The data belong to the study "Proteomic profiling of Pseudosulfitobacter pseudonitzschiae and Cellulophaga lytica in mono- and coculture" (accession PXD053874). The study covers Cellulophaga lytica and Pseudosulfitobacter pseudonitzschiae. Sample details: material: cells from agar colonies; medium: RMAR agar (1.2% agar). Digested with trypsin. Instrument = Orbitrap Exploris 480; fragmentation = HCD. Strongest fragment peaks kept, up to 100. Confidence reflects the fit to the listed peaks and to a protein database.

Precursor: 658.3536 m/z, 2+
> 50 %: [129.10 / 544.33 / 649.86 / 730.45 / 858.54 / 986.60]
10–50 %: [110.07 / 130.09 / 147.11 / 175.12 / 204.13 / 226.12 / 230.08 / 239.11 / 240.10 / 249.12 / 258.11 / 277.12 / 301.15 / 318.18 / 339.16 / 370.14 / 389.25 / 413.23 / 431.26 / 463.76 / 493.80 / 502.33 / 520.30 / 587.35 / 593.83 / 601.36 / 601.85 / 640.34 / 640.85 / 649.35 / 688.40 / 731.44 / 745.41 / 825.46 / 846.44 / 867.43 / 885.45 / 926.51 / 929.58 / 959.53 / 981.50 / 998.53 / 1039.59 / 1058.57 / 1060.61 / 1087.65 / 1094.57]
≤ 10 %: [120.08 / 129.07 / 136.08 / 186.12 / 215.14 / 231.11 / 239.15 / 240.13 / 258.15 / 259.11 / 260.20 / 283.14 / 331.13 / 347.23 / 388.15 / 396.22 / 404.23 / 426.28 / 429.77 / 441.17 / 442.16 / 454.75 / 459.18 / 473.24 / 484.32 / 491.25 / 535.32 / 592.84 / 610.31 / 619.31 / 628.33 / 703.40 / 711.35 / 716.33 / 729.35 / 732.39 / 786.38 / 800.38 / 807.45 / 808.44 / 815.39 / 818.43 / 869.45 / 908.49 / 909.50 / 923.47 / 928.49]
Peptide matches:
1. EFITHTGVLNGK	high
Modifications: none
Calculated mass: 1314.6932 Da
Precursor mass error: -0.4 ppm
Explained intensity: 39%
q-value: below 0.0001
Source protein: Uridine phosphorylase (Celly_2926, F0RC79)
Protein positions: 57-68
Protein's organism: Cellulophaga lytica
Neutral mass: 1314.693 Da
Stretches of unproven order: none
Marked peaks: imm(H) 110.07; imm(F) 120.08; y1-H2O 129.10; y1-NH3 130.09; y1 147.11; y2-H2O 186.12; y2 204.13; internal-TGV-H2O 240.13; a2 249.12; internal-TGV 258.15; b2-H2O 259.11; b2 277.12; y3-NH3 301.15; y3 318.18; y8-H2O++ 404.23; y8++ 413.23; y4 431.26; y9-H2O++ 454.75; y9++ 463.76; b4-H2O 473.24; b4 491.25; y10++ 520.30; y6 587.35; y11++ 593.83; b5-H2O 610.31; precursor-H2O++ 649.35; y7 688.40; b6-H2O 711.35; b6 729.35; b7 786.38; y8-H2O 807.45; y8 825.46; b8-H2O 867.43; b8 885.45; y9-H2O 908.49; y9 926.51; b9 998.53; y10 1039.59; b10-H2O 1094.57